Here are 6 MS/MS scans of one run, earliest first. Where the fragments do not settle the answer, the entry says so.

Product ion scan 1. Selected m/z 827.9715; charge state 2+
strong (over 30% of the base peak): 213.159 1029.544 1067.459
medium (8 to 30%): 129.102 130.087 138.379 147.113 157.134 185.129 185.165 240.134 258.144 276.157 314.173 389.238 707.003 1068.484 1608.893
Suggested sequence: ALEAIKGENNLILEK, 90%
Molecular formula: C73H127N19O24
Calculated mass: 1653.9301 Da
Share of listed intensity explained: 46%
Bond coverage: 6 of 14
Interpreted peaks: 129.102 -> y1-H2O | 130.087 -> y1-NH3 | 147.113 -> y1 | 157.134 -> a2 | 185.129 -> b2 | 258.144 -> y2-H2O | 276.157 -> y2 | 314.173 -> b3 | 389.238 -> y3 | 1029.544 -> y9

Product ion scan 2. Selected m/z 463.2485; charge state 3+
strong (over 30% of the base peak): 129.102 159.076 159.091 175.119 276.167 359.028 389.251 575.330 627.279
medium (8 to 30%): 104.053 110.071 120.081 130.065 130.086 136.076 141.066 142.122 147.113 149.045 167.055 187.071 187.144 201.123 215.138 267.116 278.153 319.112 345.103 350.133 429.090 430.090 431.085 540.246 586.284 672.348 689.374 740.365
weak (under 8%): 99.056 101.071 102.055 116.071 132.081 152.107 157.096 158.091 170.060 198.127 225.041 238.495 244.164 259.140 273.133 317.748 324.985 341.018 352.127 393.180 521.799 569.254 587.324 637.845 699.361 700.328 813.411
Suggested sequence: IKDNDLNWITR, 95%
Molecular formula: C61H98N18O19
Calculated mass: 1386.7256 Da
Share of listed intensity explained: 29%
Bond coverage: 6 of 10
Interpreted peaks: 158.091 -> y1-NH3 | 159.091 -> Imm-W | 175.119 -> y1 | 259.140 -> y2-NH3 | 276.167 -> y2 | 345.103 -> int(DND) | 389.251 -> y3 | 569.254 -> b5-NH3 | 575.330 -> y4 | 586.284 -> b5 | 672.348 -> y5-NH3 | 689.374 -> y5 | 699.361 -> b6 | 813.411 -> b7

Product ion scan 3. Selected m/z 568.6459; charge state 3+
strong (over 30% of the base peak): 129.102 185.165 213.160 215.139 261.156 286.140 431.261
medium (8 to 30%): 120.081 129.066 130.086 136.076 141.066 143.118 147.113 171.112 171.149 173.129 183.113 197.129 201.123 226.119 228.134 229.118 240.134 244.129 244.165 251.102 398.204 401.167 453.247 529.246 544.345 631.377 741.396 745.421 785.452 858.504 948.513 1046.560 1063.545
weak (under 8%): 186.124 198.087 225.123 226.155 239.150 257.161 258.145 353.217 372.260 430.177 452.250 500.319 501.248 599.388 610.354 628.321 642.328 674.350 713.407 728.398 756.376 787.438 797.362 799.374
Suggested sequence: none found

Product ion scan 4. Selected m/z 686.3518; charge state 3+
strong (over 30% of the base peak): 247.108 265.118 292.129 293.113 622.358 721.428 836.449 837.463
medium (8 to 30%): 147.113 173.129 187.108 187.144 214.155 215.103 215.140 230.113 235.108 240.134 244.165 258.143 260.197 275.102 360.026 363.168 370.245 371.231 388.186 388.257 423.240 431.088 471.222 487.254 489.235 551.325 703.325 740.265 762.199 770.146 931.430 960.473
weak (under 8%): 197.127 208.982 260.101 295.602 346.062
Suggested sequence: EYLTQKEESLDVAYQIK, 99%
Molecular formula: C92H145N21O32
Calculated mass: 2056.0365 Da
Share of listed intensity explained: 74%
Bond coverage: 8 of 16
Interpreted peaks: 147.113 -> y1 | 187.108 -> int(DV-CO) | 187.144 -> int(LT-CO) | 197.127 -> int(LT-H2O) | 215.103 -> int(DV) | 215.140 -> int(LT) | 230.113 -> int(TQ) | 235.108 -> int(AY) | 240.134 -> int(KE-H2O) | 258.143 -> int(KE) | 260.197 -> y2 | 265.118 -> a2 | 275.102 -> b2-H2O | 292.129 -> int(YQ) | 293.113 -> b2 | 363.168 -> int(AYQ) | 370.245 -> y3-H2O | 371.231 -> y3-NH3 | 388.186 -> b3-H2O | 388.257 -> y3 | 487.254 -> int(TQKE) | 489.235 -> b4-H2O | 551.325 -> y4 | 622.358 -> y5 | 721.428 -> y6 | 836.449 -> y7

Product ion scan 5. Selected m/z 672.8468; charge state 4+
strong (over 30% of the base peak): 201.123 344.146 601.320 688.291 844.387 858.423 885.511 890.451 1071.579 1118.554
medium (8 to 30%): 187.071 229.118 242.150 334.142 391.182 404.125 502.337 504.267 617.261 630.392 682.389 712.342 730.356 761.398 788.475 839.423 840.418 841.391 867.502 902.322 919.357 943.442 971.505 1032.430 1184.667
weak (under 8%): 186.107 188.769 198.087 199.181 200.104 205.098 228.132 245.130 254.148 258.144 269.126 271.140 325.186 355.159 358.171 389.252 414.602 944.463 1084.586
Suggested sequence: unidentified
Seems to contain ions of: DIDIESAVLEDK, 2+, precursor 673.84. Ions: 229.118 -> b2 | 344.146 -> b3 | 391.182 -> y3 | 504.267 -> y4 | 890.451 -> y8 | 1118.554 -> y10

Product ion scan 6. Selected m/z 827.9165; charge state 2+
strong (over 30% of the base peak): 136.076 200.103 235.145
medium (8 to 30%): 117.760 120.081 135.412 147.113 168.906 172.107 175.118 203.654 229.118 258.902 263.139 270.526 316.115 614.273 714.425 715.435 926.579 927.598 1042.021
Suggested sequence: no reliable match

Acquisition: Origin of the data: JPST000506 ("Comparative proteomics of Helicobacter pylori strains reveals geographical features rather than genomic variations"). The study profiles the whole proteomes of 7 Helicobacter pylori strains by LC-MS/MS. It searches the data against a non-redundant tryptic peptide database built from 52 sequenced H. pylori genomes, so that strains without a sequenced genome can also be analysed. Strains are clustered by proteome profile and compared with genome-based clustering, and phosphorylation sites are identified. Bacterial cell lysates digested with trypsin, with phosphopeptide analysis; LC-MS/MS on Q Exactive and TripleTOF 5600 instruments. Recorded for this sample: organism: Helicobacter pylori. Cleavage enzyme: trypsin.